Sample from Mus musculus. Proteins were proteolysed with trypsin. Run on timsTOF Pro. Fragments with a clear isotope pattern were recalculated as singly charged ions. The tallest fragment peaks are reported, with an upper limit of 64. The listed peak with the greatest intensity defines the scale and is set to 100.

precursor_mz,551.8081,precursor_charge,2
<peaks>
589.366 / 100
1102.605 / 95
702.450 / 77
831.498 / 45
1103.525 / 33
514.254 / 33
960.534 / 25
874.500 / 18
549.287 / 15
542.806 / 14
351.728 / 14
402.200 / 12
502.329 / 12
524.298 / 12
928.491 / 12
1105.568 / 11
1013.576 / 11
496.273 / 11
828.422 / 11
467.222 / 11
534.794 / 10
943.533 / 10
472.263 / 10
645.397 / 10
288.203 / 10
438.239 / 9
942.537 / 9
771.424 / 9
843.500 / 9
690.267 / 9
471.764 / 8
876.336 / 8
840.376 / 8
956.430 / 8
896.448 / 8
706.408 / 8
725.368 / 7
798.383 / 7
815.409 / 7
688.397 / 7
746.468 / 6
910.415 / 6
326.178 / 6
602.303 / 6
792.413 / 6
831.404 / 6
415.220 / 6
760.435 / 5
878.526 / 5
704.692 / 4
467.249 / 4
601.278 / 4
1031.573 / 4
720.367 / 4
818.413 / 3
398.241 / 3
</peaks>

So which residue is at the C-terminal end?
Arginine, symbol R.

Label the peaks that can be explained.
y4+ 589.37; precursor+ 1102.61; y5+ 702.45; y6+ 831.50; b5+ 514.25; y7+ 960.53; precursor-H2O++ 542.81; y5++ 351.73; y3+ 502.33; b8+ 928.49; y8-H2O+ 1013.58; y7-H2O+ 13C 943.53; y7-NH3++ 472.26; y2+ 288.20; y7-H2O+ 942.54; y7-H2O++ 471.76; b7-NH3+ 798.38; b7+ 815.41; b6+ 601.28; y8+ 1031.57

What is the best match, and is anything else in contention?
1. AAEELSK(+86.04)LR - 90%

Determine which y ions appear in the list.
y2, y3, y4, y5, y6, y7 and y8.

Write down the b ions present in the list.
b5, b6, b7 and b8.